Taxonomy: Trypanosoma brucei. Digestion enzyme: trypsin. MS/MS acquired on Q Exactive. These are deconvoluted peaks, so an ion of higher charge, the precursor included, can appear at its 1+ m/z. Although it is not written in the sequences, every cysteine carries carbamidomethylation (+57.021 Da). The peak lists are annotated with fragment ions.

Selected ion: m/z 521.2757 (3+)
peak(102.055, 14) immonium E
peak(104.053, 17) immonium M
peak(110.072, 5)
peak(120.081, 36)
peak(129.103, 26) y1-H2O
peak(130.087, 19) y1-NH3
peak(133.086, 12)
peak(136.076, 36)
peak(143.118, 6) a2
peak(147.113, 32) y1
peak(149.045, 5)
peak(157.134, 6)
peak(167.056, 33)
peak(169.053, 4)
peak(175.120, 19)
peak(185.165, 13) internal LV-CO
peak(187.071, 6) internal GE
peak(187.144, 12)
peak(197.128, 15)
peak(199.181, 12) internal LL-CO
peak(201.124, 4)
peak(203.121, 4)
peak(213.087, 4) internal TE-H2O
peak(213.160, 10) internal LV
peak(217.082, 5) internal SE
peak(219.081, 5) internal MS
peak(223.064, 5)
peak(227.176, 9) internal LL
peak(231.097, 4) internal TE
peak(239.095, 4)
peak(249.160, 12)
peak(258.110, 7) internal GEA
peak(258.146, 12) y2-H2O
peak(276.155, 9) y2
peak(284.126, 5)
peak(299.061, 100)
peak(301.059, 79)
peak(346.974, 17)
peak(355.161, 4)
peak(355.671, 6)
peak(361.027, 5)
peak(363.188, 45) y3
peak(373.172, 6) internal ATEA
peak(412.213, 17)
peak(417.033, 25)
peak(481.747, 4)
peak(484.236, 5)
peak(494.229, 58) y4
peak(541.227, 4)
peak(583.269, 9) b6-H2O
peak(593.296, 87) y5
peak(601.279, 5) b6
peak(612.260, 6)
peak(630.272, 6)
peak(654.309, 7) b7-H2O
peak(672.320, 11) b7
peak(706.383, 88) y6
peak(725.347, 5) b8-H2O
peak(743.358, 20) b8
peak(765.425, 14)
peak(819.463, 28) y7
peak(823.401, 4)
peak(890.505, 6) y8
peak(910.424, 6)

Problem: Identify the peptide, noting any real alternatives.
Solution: IGEATEAALLVMSEK
Estimated confidence: high
Runners-up: nothing close

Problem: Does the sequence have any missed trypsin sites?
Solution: No missed cleavages.

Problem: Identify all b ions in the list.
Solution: b6, b7 and b8.